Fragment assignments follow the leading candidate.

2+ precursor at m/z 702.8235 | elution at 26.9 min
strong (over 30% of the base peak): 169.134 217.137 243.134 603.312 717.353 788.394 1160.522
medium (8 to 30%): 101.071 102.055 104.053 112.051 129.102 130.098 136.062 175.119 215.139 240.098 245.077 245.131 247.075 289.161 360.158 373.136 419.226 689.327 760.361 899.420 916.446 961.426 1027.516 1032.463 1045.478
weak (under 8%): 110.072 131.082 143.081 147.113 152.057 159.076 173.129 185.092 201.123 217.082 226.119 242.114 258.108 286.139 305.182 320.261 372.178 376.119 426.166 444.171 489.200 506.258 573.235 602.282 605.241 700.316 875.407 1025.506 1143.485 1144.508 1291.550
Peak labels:
* 147.113 = y1
* 305.182 = y3
* 419.226 = y4
* 506.258 = y5
* 603.312 = y6
* 717.353 = y7
* 788.394 = y8
* 916.446 = y9
* 1045.478 = y10
* 1160.522 = y11
* 1291.550 = y12
* 245.131 = b2
* 360.158 = b3
* 489.200 = b4
* 129.102 = y1-H2O
* 201.123 = y2-NH3
* 700.316 = y7-NH3
* 899.420 = y9-NH3
* 1143.485 = y11-NH3
* 217.137 = a2
* 131.082 = int SA-CO
* 159.076 = int SA
* 185.092 = int PS
* 217.082 = int DE-CO
* 240.098 = int EQ-H2O
* 245.077 = int DE
* 247.075 = int MD
* 258.108 = int EQ
* 373.136 = int DEQ
* 376.119 = int MDE
* 444.171 = int DEQA
* 101.071 = imm(Q)
* 102.055 = imm(E)
* 104.053 = imm(M)
Sequence: IMDEQANPSNSAK
Reliability: 99%
Elemental formula: C56H93N17O23S
Calculated mass: 1403.6351 Da
Mass error: -1.9 ppm
Matched intensity: 63%
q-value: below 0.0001
Organism: Drosophila melanogaster
Precursor neutral mass: 1403.632 Da
Order not shown by the fragments: S11-A12

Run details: Origin (species): Drosophila melanogaster. Digestion of the proteins employed trypsin. Note that the data were acquired on Q Exactive with HCD fragmentation.